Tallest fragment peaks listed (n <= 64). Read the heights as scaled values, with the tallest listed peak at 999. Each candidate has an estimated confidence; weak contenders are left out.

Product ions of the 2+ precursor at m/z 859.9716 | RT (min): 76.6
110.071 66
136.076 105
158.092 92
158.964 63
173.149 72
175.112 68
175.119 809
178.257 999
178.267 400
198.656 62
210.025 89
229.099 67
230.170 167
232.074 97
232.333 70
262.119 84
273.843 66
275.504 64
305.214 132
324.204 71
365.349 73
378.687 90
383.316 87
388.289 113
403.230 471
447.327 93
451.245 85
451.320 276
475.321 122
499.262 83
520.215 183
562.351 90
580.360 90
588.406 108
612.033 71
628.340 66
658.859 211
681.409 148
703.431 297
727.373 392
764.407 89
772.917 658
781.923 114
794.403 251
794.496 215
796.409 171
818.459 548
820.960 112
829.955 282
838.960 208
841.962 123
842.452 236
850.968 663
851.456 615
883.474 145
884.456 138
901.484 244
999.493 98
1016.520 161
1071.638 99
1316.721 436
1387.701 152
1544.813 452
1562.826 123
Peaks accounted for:
ion	m/z
y1-NH3	158.092
y1	175.119
tag ion	305.214
y3	403.230
a2	447.327
y7 2+	451.245
b2	475.321
DLRN internal	499.262
b3	588.406
b9 2+	658.859
b4	703.431
b11-NH3 2+	764.407
b11 2+	772.917
b5	818.459
prec-H2O 2+	850.968
prec-NH3 2+	851.456
y7-H2O	883.474
y7-NH3	884.456
y7	901.484
y8-NH3	999.493
y8	1016.520
b9	1316.721
b11	1544.813
Suggested sequence: (+304.21)-GLLDDLRNDLDR
Reliability: 0.99
Could also be: -
Molecular formula: C66[13C]7H124N20[15N]2O25 | Intensity explained: 51% | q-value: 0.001 | Organism: Mus musculus | Precursor neutral mass: 1717.929 Da

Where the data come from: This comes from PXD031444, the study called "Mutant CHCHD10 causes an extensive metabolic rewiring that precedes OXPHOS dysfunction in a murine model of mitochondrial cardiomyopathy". organism=Mus musculus. Experimental condition: material: heart. enzyme=trypsin. Fragment spectra were generated by HCD and measured on Orbitrap Fusion Lumos.